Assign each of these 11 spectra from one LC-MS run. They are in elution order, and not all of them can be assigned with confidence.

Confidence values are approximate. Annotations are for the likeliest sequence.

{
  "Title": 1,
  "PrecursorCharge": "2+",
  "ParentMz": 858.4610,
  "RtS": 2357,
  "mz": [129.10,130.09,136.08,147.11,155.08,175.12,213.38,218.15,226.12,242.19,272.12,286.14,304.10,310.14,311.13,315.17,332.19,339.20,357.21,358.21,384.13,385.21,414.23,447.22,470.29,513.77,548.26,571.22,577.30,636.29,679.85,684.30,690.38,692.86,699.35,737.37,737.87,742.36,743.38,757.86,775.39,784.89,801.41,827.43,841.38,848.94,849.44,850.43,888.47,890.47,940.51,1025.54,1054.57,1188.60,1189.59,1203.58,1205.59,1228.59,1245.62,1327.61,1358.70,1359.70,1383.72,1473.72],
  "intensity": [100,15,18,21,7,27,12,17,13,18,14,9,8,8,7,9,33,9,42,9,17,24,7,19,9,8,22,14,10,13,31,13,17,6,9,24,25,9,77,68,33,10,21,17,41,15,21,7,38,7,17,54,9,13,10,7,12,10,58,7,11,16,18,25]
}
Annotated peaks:
147.11 y1+
218.15 y2+
332.19 y3+
447.22 y4+
548.26 y5+
775.39 y7+
888.47 y8+
1025.54 y9+
1188.60 y10+
1245.62 y11+
1358.70 y12+
679.85 y12++
1473.72 y13+
737.37 y13++
801.41 y14++
242.19 b2+
357.21 b3+
470.29 b4+
690.38 b6+
827.43 b7+
414.23 b7++
940.51 b8+
1054.57 b9+
1383.72 b12+
784.89 b14++
129.10 y1-H2O+
130.09 y1-NH3+
315.17 y3-NH3+
1228.59 y11-NH3+
339.20 b3-H2O+
848.94 parent-H2O++
849.44 parent-NH3++
286.14 internal-DIG
136.08 imm. Y
737.87 y13++ isotope
1359.70 y12+ isotope
Best match: IKDIGYHLNLTDNAK with an M+1 precursor - 99%

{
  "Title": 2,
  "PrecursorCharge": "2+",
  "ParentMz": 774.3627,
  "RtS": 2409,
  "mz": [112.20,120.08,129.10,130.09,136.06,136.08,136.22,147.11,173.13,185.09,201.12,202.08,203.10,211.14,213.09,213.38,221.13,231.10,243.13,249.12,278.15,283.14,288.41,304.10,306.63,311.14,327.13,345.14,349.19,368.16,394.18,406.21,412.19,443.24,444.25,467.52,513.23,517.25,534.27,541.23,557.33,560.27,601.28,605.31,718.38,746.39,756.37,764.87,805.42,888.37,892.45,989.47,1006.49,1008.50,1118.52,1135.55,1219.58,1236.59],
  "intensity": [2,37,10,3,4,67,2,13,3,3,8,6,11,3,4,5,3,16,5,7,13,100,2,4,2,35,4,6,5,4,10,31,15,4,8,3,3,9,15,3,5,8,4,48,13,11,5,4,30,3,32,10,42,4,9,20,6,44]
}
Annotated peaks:
147.11 y1+
278.15 y2+
349.19 y3+
406.21 y4+
534.27 y5+
605.31 y6+
718.38 y7+
805.42 y8+
892.45 y9+
1006.49 y10+
1135.55 y11+
1236.59 y12+
311.14 b2+
412.19 b3+
541.23 b4+
129.10 y1-H2O+
130.09 y1-NH3+
517.25 y5-NH3+
989.47 y10-NH3+
1118.52 y11-NH3+
394.18 b3-H2O+
283.14 a2+
513.23 a4+
764.87 parent-H2O++
173.13 internal-SI-CO
201.12 internal-SI
202.08 internal-NS
203.10 internal-TE-CO
213.09 internal-TE-H2O
221.13 internal-FT-CO
231.10 internal-TE
249.12 internal-FT
327.13 internal-TEN-H2O
345.14 internal-TEN
120.08 imm. F
136.08 imm. Y
Best match: YFTENSSIAQGAMK with an M+1 precursor - 99%

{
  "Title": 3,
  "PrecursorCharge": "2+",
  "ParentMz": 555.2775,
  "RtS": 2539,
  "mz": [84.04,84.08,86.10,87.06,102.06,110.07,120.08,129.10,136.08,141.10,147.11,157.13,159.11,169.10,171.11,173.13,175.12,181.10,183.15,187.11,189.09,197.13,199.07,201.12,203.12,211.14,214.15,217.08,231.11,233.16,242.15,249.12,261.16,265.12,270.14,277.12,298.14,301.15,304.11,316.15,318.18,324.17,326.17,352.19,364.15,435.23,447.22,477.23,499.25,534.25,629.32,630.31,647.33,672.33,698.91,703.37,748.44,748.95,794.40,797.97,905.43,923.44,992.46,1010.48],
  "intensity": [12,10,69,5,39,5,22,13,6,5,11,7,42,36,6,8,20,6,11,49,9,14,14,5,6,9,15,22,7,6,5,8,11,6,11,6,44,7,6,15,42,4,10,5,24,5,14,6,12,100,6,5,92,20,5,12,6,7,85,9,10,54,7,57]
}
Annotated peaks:
175.12 y1+
318.18 y2+
447.22 y3+
534.25 y4+
647.33 y5+
324.17 y5++
794.40 y6+
923.44 y7+
1010.48 y8+
187.11 b2+
316.15 b3+
301.15 y2-NH3+
629.32 y5-H2O+
630.31 y5-NH3+
905.43 y7-H2O+
992.46 y8-H2O+
169.10 b2-H2O+
298.14 b3-H2O+
159.11 a2+
173.13 internal-LS-CO
189.09 internal-SE-CO
199.07 internal-SE-H2O
201.12 internal-LS
217.08 internal-SE
233.16 internal-FL-CO
249.12 internal-EF-CO
261.16 internal-FL
277.12 internal-EF
364.15 internal-SEF
477.23 internal-SEFL
84.04 imm. E-H2O
86.10 imm. L/I
102.06 imm. E
120.08 imm. F
Best match: VSEFLSEE(+14.02)R - 90%
Precursor error: +0.4 ppm

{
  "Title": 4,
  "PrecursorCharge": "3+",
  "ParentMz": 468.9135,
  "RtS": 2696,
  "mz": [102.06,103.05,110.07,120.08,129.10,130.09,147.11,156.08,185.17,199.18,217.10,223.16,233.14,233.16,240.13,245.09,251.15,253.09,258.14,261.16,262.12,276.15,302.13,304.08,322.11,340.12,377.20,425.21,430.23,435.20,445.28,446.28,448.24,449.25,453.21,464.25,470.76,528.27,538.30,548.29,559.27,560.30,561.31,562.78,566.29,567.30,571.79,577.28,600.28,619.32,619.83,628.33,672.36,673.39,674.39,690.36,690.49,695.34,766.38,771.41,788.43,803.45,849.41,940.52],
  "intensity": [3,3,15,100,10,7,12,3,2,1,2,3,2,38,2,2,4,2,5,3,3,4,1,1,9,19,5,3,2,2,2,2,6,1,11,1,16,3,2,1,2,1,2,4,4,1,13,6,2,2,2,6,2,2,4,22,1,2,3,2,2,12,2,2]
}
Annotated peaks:
147.11 y1+
276.15 y2+
377.20 y3+
448.24 y4+
577.28 y5+
690.36 y6+
803.45 y7+
940.52 y8+
470.76 y8++
528.27 y9++
571.79 y10++
628.33 y11++
261.16 b2+
600.28 b5+
129.10 y1-H2O+
130.09 y1-NH3+
258.14 y2-H2O+
430.23 y4-H2O+
559.27 y5-H2O+
672.36 y6-H2O+
562.78 y10-H2O++
619.32 y11-H2O++
233.16 a2+
223.16 internal-HI-CO
251.15 internal-HI
253.09 internal-DH
302.13 internal-EAT
322.11 internal-SDH-H2O
340.12 internal-SDH
453.21 internal-ISDH
102.06 imm. E
110.07 imm. H
120.08 imm. F
619.83 y11-H2O++ isotope
Best match: FISDHIIEATEK with an M+2 precursor - 99%

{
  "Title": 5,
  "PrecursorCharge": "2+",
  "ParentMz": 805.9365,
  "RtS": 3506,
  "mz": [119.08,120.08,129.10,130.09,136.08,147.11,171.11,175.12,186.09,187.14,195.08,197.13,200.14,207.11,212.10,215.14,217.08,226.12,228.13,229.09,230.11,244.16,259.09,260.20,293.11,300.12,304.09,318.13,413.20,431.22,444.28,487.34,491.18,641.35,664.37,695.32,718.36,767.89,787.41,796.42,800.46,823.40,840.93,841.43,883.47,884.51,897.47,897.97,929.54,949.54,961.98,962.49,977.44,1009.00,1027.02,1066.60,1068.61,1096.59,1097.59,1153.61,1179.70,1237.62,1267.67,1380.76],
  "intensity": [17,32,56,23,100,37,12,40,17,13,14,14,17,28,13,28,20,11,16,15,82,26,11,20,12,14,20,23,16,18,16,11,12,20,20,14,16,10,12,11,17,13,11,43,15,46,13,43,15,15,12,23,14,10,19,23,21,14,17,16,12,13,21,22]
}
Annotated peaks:
147.11 y1+
260.20 y2+
444.28 y4+
664.37 y6+
949.54 y9+
1096.59 y10+
1153.61 y11+
1267.67 y12+
1380.76 y13+
230.11 b2+
129.10 y1-H2O+
130.09 y1-NH3+
212.10 b2-H2O+
796.42 parent-H2O++
120.08 imm. F
136.08 imm. Y
Best match: TQINGFATLGYSPLK with an M+1 precursor - 99%

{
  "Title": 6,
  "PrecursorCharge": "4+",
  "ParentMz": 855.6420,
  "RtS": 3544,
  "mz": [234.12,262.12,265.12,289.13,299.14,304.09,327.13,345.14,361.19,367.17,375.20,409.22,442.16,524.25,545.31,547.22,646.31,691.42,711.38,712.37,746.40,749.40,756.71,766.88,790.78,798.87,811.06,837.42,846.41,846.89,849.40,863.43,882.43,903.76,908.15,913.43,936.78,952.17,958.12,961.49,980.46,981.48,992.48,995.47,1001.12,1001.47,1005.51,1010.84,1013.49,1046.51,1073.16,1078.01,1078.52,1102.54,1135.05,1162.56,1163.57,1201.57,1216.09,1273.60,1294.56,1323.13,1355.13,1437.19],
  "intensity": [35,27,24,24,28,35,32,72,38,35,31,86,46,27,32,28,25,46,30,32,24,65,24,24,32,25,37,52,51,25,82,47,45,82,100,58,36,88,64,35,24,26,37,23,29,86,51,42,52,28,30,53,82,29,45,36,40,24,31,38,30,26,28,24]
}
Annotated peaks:
409.22 y3+
524.25 y4+
749.40 y6+
375.20 y6++
863.43 y7+
992.48 y8+
646.31 y11++
798.87 y14++
849.40 y15++
913.43 y16++
1013.49 y18++
1078.01 y19++
756.71 y20+++
1216.09 y21++
811.06 y21+++
1273.60 y22++
1355.13 y23++
903.76 y23+++
958.12 y24+++
1001.12 y25+++
547.22 b5+
846.41 y7-NH3+
262.12 a3+
327.13 internal-SQE-H2O
345.14 internal-SQE
442.16 internal-YYD
1078.52 y19++ isotope
Best match: AMSQEYYDYLESLKTGM(+15.99)TEGLENPKDYAR with an M+1 precursor - 99%

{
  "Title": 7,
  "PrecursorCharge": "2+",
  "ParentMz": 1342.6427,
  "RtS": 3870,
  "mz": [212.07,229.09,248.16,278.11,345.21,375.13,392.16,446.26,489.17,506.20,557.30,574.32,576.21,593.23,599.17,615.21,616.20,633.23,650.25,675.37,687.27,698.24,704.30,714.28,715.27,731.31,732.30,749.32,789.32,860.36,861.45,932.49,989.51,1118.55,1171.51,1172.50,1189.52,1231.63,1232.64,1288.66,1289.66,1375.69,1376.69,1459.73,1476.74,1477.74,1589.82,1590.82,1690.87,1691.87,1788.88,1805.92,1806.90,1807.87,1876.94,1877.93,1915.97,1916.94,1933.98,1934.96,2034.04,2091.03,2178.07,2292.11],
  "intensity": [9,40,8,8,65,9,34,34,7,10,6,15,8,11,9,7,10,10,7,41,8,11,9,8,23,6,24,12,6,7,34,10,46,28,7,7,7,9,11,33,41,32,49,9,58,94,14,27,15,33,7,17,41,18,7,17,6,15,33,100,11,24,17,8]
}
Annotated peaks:
248.16 y2+
345.21 y3+
446.26 y4+
574.32 y5+
675.37 y6+
861.45 y7+
932.49 y8+
989.51 y9+
1118.55 y10+
1231.63 y11+
1288.66 y12+
1375.69 y13+
1476.74 y14+
1589.82 y15+
1690.87 y16+
1876.94 y18+
229.09 b2+
392.16 b3+
506.20 b4+
593.23 b5+
650.25 b6+
749.32 b7+
557.30 y5-NH3+
1788.88 y17-NH3+
1916.94 y19-NH3+
212.07 b2-NH3+
375.13 b3-NH3+
489.17 b4-NH3+
576.21 b5-NH3+
633.23 b6-NH3+
731.31 b7-H2O+
732.30 b7-NH3+
789.32 b8-NH3+
860.36 b9-NH3+
1189.52 b12-NH3+
278.11 internal-NY
1232.64 y11+ isotope
1289.66 y12+ isotope
1376.69 y13+ isotope
1477.74 y14+ isotope
1590.82 y15+ isotope
1691.87 y16+ isotope
1877.93 y18+ isotope
Best match: NNYNSGVGADTITSGLEGAWTQTPTK with an M+2 precursor - 99%

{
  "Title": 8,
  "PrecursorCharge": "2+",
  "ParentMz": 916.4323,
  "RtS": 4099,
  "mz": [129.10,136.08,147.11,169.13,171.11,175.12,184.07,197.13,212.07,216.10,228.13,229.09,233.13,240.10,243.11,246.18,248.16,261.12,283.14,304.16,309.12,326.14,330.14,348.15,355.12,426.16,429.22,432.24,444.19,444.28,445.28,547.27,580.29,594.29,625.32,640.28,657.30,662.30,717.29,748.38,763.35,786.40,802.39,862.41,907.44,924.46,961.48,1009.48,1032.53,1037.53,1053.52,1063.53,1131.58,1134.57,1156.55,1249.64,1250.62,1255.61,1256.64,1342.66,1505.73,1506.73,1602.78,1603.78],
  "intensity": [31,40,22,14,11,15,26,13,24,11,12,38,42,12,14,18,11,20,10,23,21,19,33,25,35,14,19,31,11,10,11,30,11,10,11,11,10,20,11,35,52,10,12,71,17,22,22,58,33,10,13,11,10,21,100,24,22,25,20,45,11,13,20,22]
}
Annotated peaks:
147.11 y1+
246.18 y2+
432.24 y4+
547.27 y5+
662.30 y6+
763.35 y7+
862.41 y8+
1009.48 y9+
1156.55 y10+
1255.61 y11+
1342.66 y12+
1505.73 y13+
1602.78 y14+
229.09 b2+
326.14 b3+
129.10 y1-H2O+
212.07 b2-NH3+
309.12 b3-NH3+
657.30 b6-H2O+
233.13 internal-PY-CO
261.12 internal-PY
330.14 internal-PYS-H2O
348.15 internal-PYS
594.29 internal-PYSVF
136.08 imm. Y
1506.73 y13+ isotope
1603.78 y14+ isotope
Best match: NNPYSVFFVTDDGEVK with an M+1 precursor - 99%

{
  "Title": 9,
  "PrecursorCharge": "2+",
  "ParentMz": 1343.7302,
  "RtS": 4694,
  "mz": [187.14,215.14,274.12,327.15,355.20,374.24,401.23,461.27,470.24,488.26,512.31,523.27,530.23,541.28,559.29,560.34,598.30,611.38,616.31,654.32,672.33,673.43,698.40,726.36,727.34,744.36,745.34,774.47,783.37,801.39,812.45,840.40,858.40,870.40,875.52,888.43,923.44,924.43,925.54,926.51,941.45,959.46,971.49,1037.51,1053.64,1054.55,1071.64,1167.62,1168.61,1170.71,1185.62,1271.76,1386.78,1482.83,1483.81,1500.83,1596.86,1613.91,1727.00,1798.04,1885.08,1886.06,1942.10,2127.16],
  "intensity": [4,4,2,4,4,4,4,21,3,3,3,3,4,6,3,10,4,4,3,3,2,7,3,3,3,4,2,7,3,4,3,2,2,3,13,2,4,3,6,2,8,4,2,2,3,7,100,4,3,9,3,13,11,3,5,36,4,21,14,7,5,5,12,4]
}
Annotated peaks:
374.24 y3+
461.27 y4+
560.34 y5+
673.43 y6+
215.14 b2+
401.23 b3+
488.26 b4+
559.29 b5+
616.31 b6+
744.36 b7+
801.39 b8+
971.49 b10+
1185.62 b12+
470.24 b4-H2O+
541.28 b5-H2O+
598.30 b6-H2O+
726.36 b7-H2O+
727.34 b7-NH3+
783.37 b8-H2O+
1167.62 b12-H2O+
1168.61 b12-NH3+
187.14 a2+
Best match: TIWSAGQGVATIHNTLSVSSLVSNLK with an M+3 precursor - 95%

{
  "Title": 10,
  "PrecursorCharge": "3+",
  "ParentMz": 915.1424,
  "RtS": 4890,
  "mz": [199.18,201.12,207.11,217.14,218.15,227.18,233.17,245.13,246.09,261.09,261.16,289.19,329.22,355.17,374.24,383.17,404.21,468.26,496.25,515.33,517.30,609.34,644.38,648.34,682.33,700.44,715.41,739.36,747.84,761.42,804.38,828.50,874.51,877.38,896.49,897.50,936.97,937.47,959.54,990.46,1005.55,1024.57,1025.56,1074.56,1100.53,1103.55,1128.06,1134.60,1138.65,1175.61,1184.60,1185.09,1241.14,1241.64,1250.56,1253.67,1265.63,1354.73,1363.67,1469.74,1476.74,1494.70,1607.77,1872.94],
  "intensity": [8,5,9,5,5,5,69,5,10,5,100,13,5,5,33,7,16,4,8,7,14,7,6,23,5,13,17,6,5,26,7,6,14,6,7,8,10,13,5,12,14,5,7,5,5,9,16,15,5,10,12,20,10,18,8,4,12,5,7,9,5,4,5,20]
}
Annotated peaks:
218.15 y2+
289.19 y3+
404.21 y4+
517.30 y5+
648.34 y6+
761.42 y7+
874.51 y8+
1005.55 y9+
1134.60 y10+
1265.63 y11+
1872.94 y17+
936.97 y17++
1128.06 y21++
1184.60 y22++
1241.14 y23++
261.16 b2+
374.24 b3+
201.12 y2-NH3+
233.17 a2+
199.18 internal-II-CO
217.14 internal-LM-CO
227.18 internal-II
245.13 internal-LM
383.17 internal-GSTH
937.47 y17++ isotope
1241.64 y23++ isotope
Best match: IFIIGSTHPGPENLMEMLLMIDAAK with an M+2 precursor - 70%; alternatively IFLIGSTHPGPENLMEMLLMIDAAK with an M+2 precursor - 30%
The I/L forms fit the peaks equally well.

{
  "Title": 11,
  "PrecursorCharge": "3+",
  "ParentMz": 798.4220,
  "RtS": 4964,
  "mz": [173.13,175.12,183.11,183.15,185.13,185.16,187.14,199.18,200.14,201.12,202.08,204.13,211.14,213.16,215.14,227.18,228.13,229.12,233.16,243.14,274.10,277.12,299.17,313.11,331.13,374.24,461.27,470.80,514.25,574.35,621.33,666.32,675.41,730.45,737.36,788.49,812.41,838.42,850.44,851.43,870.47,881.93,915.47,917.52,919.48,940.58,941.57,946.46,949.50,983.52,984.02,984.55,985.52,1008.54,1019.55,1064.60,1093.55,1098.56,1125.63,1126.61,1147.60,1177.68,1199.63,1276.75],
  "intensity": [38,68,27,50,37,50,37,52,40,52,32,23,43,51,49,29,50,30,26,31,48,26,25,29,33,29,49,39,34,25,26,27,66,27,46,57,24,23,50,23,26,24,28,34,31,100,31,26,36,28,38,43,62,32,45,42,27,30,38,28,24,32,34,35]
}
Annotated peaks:
374.24 y3+
461.27 y4+
574.35 y5+
675.41 y6+
788.49 y7+
917.52 y8+
1064.60 y9+
1177.68 y10+
1276.75 y11+
331.13 b3+
313.11 b3-H2O+
Best match: DSQVDQNNTIVIFEITLSNLK with an M+2 precursor - 95%

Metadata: The sample originates from Maribacter sp. MAR_2009_72. The sample: strain: MAR_2009_72 (DSM 29384); material: cells; medium: HaHa_100V with 0.3 g/L casamino acids; treatment: galactose; dose: 2 g/L; time: harvest at OD600 0.25. Proteins were cut into peptides with trypsin. Acquisition details: instrument Q Exactive HF, fragmentation HCD.